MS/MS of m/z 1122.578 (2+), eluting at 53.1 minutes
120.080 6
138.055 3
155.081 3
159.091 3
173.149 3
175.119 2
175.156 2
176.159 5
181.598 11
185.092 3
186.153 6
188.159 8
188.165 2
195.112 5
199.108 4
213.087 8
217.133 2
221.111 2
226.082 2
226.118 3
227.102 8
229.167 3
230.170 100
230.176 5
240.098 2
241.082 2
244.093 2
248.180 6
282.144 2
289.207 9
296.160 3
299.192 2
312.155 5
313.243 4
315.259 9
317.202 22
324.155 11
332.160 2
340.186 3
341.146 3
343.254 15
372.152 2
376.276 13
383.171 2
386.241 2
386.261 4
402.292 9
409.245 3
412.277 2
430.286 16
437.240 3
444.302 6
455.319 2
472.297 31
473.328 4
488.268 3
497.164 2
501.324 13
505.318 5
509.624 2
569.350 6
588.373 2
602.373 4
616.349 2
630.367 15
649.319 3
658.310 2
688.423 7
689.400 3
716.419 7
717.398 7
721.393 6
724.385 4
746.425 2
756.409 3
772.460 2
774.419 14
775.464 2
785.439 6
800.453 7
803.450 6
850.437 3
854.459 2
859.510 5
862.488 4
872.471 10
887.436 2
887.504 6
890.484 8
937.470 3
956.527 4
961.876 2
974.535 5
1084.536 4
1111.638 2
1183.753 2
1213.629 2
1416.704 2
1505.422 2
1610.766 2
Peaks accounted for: 376.276 [y1] | 505.318 [y2] | 721.393 [y4] | 850.437 [y5] | 937.470 [y6] | 1084.536 [y7] | 317.202 [b1] | 430.286 [b2] | 501.324 [b3] | 630.367 [b4] | 717.398 [b5] | 774.419 [b6] | 887.504 [b7] | 974.535 [b8] | 616.349 [y3-H2O] | 412.277 [b2-H2O] | 756.409 [b6-H2O] | 956.527 [b8-H2O] | 289.207 [a1] | 402.292 [a2] | 473.328 [a3] | 602.373 [a4] | 689.400 [a5] | 746.425 [a6] | 859.510 [a7] | 120.080 [imm. F] | 159.091 [imm. W] | 230.170 [cleaved tag]
Assignment: (tmt)-SLAESGLSWFSESEEK(tmt)
Match probability: 99%
Alternatives: nothing close
Mods: a TMT 6/10/11-plex tag on the N-terminus and a TMT 6/10/11-plex tag on K16 | Monoisotopic mass: 2243.1363 Da | Explained intensity: 48% | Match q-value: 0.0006 | Order not shown by the fragments: S13-E14

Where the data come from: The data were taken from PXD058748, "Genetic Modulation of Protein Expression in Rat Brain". Organism of origin: Rattus norvegicus. Sample details: material: whole brain. Cleaved with trypsin. MS/MS on Orbitrap Fusion, fragmentation by HCD.